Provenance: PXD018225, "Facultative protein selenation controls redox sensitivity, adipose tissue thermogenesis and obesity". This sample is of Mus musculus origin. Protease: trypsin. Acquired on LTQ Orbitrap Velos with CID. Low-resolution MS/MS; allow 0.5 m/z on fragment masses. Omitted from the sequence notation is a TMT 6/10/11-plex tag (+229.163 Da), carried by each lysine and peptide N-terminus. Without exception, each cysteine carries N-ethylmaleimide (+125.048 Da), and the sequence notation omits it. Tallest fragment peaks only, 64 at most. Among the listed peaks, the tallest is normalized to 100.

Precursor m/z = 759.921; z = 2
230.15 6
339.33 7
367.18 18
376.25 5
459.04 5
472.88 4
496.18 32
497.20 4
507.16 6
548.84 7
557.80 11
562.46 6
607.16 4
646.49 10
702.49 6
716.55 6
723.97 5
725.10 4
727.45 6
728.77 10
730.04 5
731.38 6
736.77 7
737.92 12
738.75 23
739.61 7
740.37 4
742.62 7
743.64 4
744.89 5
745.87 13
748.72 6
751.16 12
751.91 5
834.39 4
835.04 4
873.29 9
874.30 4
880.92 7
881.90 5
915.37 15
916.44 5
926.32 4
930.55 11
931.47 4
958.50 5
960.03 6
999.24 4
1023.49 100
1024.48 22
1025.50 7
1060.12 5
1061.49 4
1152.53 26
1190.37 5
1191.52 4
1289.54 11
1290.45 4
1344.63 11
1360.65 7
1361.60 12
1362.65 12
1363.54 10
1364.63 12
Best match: HEPFGFSTVLR
Confidence in the match: 0.98
Mods: only the fixed ones; Chemical formula: C68[13C]4H108N17[15N]O18; Calculated mass: 1517.8194 Da; Intensity explained: 39%; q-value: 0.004; From protein: Sortilin-related receptor (Sorl1, O88307); Location: 269-279; Protein's organism: Mus musculus; Order taken from the database: P3-F4, G5-L10
Fragment annotation: {"b1": 367.18, "b2": 496.18, "b2 isotope": 497.20, "b8-H2O 2+": 557.80, "b4": 740.37, "p-H2O 2+": 751.16, "y9": 1023.49, "y9 isotope": 1024.48, "y10": 1152.53, "b10": 1344.63}